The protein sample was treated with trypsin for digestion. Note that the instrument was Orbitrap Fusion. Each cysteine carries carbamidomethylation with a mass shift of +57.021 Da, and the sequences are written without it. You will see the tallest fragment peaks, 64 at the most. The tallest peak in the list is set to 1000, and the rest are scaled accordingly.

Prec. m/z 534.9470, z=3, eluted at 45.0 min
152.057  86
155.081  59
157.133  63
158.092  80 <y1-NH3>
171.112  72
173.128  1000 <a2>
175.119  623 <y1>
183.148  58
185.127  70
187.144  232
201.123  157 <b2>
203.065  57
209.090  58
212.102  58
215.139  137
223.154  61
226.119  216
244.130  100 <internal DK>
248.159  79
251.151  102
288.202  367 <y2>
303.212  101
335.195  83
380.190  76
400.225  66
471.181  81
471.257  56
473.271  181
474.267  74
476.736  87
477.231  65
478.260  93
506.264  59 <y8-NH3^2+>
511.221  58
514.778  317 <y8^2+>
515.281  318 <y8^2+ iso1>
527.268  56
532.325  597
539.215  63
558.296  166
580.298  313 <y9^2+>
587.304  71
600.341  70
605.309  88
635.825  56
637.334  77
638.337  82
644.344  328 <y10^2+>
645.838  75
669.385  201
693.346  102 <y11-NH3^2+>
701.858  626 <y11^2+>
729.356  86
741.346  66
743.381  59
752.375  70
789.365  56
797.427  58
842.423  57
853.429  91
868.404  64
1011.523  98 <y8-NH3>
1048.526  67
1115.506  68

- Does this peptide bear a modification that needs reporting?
  No, nothing to report.

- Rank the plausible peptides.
  SIDKMPTREQEIR
Confidence in the match: near certain
Other contenders: none close

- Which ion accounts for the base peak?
  The peak at m/z 173.128 belongs to a2, i.e. the first 2 residues (SI), charge 1+, minus CO.

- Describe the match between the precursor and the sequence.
  The calculated m/z comes out at 534.9471, for an error of -0.2 ppm.